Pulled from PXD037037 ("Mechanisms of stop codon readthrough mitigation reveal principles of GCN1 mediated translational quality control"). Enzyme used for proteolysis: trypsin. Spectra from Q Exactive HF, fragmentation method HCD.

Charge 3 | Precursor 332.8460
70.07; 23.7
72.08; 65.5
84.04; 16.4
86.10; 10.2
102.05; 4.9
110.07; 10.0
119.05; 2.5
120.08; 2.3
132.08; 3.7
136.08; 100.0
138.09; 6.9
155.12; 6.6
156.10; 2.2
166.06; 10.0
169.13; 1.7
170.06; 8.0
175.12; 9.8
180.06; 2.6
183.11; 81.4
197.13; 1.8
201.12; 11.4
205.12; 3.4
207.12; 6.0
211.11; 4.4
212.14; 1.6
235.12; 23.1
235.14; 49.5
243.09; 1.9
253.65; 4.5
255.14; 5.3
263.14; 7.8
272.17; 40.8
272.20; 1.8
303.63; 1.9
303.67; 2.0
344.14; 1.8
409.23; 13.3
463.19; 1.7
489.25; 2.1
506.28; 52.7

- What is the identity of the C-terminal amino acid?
  Residue: arginine (R).

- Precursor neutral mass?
  995.516 Da, i.e. (m/z − 1.00728) × 3.

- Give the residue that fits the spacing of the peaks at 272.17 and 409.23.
  The separation is 137.06, consistent with histidine (H) at residue mass 137.06.

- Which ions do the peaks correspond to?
  70.07 [immonium P] | 72.08 [immonium V] | 84.04 [immonium E-H2O] | 102.05 [a1] | 110.07 [immonium H] | 136.08 [immonium Y] | 169.13 [VP-CO internal] | 175.12 [y1] | 197.13 [VP internal] | 201.12 [a2] | 205.12 [y3++] | 207.12 [PH-CO internal] | 211.11 [b2-H2O] | 235.12 [PH internal] | 235.14 [VY-CO internal] | 253.65 [y4++] | 255.14 [y2-NH3] | 263.14 [VY internal] | 272.17 [y2] | 409.23 [y3] | 489.25 [y4-NH3] | 506.28 [y4]

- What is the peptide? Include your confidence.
  EVYVPHPR
Probability: 0.98

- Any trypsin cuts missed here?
  Missed sites: 0.

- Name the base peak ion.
  That's immonium Y at m/z 136.08, in other words the immonium ion of tyrosine.

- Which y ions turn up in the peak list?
  y1, y2, y3 and y4.

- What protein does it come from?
  Large ribosomal subunit protein bL27m (MRPL27, Q9P0M9, Homo sapiens), residues 102 to 109.